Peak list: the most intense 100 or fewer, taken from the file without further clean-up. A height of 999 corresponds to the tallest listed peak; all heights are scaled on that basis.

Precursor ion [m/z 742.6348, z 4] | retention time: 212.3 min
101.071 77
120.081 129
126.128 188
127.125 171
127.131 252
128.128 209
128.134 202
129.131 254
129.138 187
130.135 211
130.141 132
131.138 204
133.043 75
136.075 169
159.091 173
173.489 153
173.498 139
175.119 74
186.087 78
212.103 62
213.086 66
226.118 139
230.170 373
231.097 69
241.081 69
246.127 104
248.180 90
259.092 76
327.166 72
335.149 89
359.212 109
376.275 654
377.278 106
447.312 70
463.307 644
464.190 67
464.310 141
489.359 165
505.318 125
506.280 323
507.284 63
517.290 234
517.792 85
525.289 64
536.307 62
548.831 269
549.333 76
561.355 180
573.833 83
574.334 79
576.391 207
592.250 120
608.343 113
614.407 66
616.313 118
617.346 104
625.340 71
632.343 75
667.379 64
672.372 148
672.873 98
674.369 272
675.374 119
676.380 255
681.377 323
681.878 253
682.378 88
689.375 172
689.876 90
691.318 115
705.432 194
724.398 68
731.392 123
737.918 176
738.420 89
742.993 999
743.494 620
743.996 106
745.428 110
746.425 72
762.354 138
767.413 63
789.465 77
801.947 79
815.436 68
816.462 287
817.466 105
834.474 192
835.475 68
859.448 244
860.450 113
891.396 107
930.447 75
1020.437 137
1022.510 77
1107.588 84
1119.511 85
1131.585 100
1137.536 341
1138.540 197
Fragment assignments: 101.071 imm(Q) | 120.081 imm(F) | 126.128 tag reporter | 127.125 tag reporter | 127.131 tag reporter | 128.128 tag reporter | 128.134 tag reporter | 129.131 tag reporter | 129.138 tag reporter | 130.135 tag reporter | 130.141 tag reporter | 131.138 tag reporter | 133.043 imm(C(cam)) | 136.075 imm(Y) | 186.087 GAG internal | 226.118 PAG internal | 230.170 intact tag | 327.166 PQT internal | 359.212 b(1) | 376.275 y(1) | 377.278 y(1) isotope | 463.307 y(2) | 464.310 y(2) isotope | 506.280 b(2) | 507.284 b(2) isotope | 576.391 y(3) | 616.313 y(21)++++ | 674.369 b(4) | 675.374 b(4) isotope | 705.432 y(4) | 724.398 y(11)++ | 731.392 b(5) | 816.462 y(5)-H2O | 817.466 y(5)-H2O isotope | 834.474 y(5) | 835.475 y(5) isotope | 859.448 b(6) | 860.450 b(6) isotope | 1022.510 b(7) | 1107.588 y(7) | 1137.536 b(8) | 1138.540 b(8) isotope
Sequence: (+229.16)-EFPAGQYDPQTGAGLVC(+57.02)IEELSK(+229.16)
How sure: 99%
Mods: a TMT 6/10/11-plex tag on the N-terminus, carbamidomethylation on C17 and a TMT 6/10/11-plex tag on K23; Monoisotopic mass: 2966.5101 Da; Precursor error: -0.0 ppm
Another precursor seems to contribute: (+229.16)-DSVTLAWEPPLIDGGAK(+229.16) [z=3] - 447.312 y(2) | 561.355 y(4) | 632.343 b(4) | 676.380 y(5) | 745.428 b(5) | 789.465 y(6) | 1131.585 b(8)

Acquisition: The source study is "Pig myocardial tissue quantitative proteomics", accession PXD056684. The material is from Sus scrofa domesticus. Digestion enzyme: trypsin. Fragmentation: HCD; instrument: Orbitrap Fusion.